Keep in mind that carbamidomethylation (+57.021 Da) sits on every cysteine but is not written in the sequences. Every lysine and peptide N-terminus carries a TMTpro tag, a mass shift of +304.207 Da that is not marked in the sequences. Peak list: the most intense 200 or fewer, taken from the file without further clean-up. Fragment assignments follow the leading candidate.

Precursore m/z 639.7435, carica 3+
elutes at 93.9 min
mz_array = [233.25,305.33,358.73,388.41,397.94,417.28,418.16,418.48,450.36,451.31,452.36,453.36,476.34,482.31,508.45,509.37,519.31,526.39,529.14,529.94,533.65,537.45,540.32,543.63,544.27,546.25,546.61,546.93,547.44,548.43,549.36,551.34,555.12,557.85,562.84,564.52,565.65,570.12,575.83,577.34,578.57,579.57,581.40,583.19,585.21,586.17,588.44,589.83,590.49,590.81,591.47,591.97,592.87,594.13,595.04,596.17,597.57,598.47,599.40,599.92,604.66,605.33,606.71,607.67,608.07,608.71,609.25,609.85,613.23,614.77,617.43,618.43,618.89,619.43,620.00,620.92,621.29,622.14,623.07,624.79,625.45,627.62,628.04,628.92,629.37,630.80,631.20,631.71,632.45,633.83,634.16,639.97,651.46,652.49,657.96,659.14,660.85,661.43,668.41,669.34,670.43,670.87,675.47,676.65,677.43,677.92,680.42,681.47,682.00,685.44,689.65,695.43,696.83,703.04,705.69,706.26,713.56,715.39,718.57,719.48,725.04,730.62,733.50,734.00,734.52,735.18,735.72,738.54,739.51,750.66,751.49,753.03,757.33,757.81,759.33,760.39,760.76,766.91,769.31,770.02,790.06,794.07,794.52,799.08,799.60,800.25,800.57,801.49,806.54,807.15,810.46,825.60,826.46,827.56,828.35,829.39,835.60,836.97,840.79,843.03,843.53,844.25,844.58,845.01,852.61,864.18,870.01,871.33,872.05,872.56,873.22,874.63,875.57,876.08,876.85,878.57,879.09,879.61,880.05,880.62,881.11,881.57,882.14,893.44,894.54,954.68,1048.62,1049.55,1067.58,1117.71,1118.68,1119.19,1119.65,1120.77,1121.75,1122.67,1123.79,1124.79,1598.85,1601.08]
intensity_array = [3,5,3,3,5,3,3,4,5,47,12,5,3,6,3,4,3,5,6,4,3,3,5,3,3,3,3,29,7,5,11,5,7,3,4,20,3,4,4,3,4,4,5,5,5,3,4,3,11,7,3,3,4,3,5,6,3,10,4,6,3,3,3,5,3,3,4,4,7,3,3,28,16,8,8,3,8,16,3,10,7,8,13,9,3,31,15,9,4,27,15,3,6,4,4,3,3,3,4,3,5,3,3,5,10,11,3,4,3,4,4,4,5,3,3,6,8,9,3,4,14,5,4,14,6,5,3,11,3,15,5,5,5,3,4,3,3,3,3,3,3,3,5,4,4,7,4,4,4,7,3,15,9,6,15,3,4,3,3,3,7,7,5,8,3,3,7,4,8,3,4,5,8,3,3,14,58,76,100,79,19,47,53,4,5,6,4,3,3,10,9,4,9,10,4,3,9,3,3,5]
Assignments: 451.31 is y1, 452.36 is y1 M+1, 546.93 is b4^2+, 564.52 is y2, 565.65 is y2 M+1, 590.49 is b5^2+, 651.46 is y3, 677.43 is b7^2+, 725.04 is b8-H2O^2+, 734.00 is b8^2+, 738.54 is y4, 739.51 is y4 M+1, 750.66 is y8^2+, 825.60 is y5, 826.46 is y5 M+1, 954.68 is y6
Peptide candidates:
#1 LKLESSSLK: 0.99
PTMs: only the fixed ones
Elemental formula: C68[13C]21H156N14[15N]6O24
Calculated mass: 1916.2128 Da
Mass error: -2.2 ppm
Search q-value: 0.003
From protein: Telomere-associated protein RIF1 (RIF1, Q5UIP0)
Location: 1026-1034
Organism: Homo sapiens
Observed mass: 1916.209 Da
Residues whose order the peaks leave open: K2-L3

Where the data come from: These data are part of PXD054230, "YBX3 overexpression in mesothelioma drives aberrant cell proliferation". Organism: Homo sapiens. Recorded for this sample: material: cultured cells; extract: OOPS interface (RNA-bound proteins); mixed conditions: mesothelioma patient-derived cell lines 7T, 8T, 13T and healthy primary control cells. Enzymatic digestion was performed using trypsin. Instrument used: Orbitrap Fusion Lumos. Fragmentation used: CID. Fragment masses are of low resolution, good to about 0.5 m/z.